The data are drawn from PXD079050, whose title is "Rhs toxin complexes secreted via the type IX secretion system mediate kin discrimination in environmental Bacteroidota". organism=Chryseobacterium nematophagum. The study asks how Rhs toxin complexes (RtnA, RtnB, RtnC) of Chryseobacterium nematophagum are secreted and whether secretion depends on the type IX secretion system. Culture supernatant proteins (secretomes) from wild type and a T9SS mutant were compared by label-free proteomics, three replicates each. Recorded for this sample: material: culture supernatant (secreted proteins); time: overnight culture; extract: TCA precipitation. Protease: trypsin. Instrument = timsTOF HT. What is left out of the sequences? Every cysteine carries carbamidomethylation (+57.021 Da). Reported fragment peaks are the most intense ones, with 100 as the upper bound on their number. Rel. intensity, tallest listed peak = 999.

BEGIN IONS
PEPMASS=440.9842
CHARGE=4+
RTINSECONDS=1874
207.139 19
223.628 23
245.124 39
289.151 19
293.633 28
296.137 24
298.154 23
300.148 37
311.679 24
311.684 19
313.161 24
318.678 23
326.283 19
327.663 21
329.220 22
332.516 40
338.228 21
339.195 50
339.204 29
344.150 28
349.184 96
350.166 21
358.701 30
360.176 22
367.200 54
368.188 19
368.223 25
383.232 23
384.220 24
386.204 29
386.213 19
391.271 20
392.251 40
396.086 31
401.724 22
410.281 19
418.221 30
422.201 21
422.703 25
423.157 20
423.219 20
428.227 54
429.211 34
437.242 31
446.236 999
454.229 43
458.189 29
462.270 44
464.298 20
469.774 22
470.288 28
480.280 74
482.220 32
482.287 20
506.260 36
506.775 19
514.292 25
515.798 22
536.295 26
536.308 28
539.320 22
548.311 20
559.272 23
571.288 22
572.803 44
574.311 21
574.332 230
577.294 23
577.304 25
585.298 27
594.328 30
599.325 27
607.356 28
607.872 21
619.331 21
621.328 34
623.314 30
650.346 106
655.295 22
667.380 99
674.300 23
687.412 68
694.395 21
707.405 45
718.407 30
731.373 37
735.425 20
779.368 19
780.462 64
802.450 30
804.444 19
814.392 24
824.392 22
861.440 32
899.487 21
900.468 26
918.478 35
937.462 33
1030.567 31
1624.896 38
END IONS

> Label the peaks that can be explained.
y3 +SSR = 349.184, y4 +P = 446.236, y5 +K = 574.332, y6 +I = 687.412, y7 +D = 802.450, y7^2 = 401.724, y9 +ID = 1030.567, y10^2 +N = 572.803, b6 = 731.373, y2-NH3 = 245.124, y4-H2O = 428.227, y4-NH3 = 429.211, y9-H2O^2 = 506.775, b5-H2O = 599.325, b6-CH4SO = 667.380, b7-CH4SO = 780.462, b10-H2O^2 = 585.298, int(NIDD) = 458.189

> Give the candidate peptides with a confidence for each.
{"M(+15.99)IDKLNIDDIKPSSR": 0.99}

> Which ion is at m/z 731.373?
The annotation at m/z 731.373 is b6, which stands for the first 6 residues (MIDKLN), charge 1+.